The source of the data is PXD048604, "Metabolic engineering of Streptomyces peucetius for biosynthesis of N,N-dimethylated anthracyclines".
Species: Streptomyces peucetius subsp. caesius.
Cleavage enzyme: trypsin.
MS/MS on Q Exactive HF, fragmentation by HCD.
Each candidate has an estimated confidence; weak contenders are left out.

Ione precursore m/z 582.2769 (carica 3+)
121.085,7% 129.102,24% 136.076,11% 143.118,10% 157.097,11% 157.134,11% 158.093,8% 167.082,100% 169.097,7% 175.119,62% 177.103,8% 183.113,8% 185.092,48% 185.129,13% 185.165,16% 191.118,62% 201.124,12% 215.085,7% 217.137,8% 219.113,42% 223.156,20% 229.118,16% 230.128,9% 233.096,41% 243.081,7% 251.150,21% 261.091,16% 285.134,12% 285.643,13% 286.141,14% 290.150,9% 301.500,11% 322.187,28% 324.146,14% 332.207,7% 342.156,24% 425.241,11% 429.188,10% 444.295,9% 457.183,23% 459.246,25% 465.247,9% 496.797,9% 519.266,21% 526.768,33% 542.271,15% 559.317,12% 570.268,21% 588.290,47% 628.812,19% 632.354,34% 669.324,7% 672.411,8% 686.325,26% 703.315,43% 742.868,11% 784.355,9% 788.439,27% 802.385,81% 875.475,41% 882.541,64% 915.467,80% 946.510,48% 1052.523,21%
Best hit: EMLDGFHLVDEHFR - 0.99
Chemical formula: C78H113N21O23S
Explained intensity: 43%
Backbone bonds with an ion: 11 of 13
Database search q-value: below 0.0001
Neutral mass: 1743.809 Da
Order taken from the database: E1-M2, G5-F6
Interpreted peaks: {"y1-NH3": 158.093, "y1": 175.119, "y3 2+": 230.128, "a2": 233.096, "b2-H2O": 243.081, "b2": 261.091, "y4-H2O 2+": 285.643, "internal LDG": 286.141, "y2": 322.187, "internal GFH": 342.156, "internal DGFH": 457.183, "y3": 459.246, "internal HLVD": 465.247, "y8 2+": 526.768, "y4": 588.290, "y10 2+": 628.812, "y11 2+": 686.325, "y5": 703.315, "y12 2+": 742.868, "y6": 802.385, "y7": 915.467, "y8": 1052.523}
Probable co-eluting peptide: AFASGVLASWR (2+, m/z 582.81): b2 219.113, b3 290.150, y4 519.266, y5 632.354, y7 788.439, y8 875.475, y9 946.510